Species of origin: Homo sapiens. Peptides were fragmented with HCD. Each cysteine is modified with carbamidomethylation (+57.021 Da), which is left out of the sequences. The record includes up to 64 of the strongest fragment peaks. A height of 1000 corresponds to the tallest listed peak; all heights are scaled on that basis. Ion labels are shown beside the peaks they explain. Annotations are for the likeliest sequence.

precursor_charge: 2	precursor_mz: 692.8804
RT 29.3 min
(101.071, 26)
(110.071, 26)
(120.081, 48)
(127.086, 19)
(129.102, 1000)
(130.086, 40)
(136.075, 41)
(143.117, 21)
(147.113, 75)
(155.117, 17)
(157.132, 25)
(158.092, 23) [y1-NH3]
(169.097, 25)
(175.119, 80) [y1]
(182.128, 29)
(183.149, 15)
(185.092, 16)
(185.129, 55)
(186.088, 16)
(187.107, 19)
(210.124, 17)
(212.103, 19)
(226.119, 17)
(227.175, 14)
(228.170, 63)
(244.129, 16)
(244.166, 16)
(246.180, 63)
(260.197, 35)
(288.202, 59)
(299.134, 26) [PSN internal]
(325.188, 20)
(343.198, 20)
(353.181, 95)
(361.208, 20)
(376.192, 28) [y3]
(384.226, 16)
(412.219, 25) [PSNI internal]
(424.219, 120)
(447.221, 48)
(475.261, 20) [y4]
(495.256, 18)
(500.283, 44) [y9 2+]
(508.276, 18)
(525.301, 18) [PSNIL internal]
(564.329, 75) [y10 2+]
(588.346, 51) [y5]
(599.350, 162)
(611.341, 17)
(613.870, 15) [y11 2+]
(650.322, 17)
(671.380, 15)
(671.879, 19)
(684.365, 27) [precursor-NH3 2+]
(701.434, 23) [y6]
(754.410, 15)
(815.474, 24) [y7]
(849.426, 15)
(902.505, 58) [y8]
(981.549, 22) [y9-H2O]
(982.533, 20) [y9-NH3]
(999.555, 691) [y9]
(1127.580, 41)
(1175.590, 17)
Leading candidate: [+43.0058]-DVKPSNILVNSR
Estimated confidence: 0.99
Other possibilities: -
Calculated monoisotopic mass: 1383.7470 Da
Intensity explained: 33%
Bond coverage: 10 of 11
Precursor neutral mass: 1383.746 Da
Residues the ladder does not order: N10-S11